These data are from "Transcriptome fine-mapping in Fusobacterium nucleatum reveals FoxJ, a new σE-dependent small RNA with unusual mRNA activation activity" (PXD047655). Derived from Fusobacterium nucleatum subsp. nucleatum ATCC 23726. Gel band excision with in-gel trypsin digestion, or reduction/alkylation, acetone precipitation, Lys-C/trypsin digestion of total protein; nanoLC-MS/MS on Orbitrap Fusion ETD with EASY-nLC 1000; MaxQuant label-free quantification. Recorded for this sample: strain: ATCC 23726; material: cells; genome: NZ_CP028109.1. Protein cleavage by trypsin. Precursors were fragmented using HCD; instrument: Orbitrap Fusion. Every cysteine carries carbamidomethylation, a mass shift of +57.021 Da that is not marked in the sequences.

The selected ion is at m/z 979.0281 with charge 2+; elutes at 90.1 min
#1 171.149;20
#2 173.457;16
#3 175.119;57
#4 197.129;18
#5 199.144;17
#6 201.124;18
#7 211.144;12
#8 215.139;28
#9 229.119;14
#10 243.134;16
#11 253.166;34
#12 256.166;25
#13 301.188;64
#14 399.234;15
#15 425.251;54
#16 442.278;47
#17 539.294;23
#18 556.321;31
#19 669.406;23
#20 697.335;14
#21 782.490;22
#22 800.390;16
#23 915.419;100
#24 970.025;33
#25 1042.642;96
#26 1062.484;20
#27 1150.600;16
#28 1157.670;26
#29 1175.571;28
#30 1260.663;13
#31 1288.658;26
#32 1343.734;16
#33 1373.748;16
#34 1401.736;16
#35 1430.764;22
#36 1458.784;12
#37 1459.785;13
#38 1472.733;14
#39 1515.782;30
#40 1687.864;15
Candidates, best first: {"IREQSGEDFIIINPGIR": "99%"}
PTMs: none
Molecular formula: C86H141N25O27
Precursor error: -0.6 ppm
Explained intensity: 71%
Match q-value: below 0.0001
Protein's organism: Fusobacterium nucleatum
Measured neutral mass: 1956.042 Da
Residues whose order the peaks leave open: I1-R2, G6-E7, P14-I16
Identified fragments:
| m/z | ion |
|---|---|
| 175.119 | y1+ |
| 253.166 | b2-NH3+ |
| 399.234 | b3+ |
| 425.251 | y4-NH3+ |
| 442.278 | y4+ |
| 539.294 | y5-NH3+ |
| 556.321 | y5+ |
| 669.406 | y6+ |
| 782.490 | y7+ |
| 800.390 | b7+ |
| 915.419 | b8+ |
| 970.025 | precursor-H2O++ |
| 1042.642 | y9+ |
| 1062.484 | b9+ |
| 1157.670 | y10+ |
| 1175.571 | b10+ |
| 1260.663 | a11+ |
| 1288.658 | b11+ |
| 1343.734 | y12+ |
| 1373.748 | a12+ |
| 1401.736 | b12+ |
| 1430.764 | y13+ |
| 1515.782 | b13+ |
| 1687.864 | y15+ |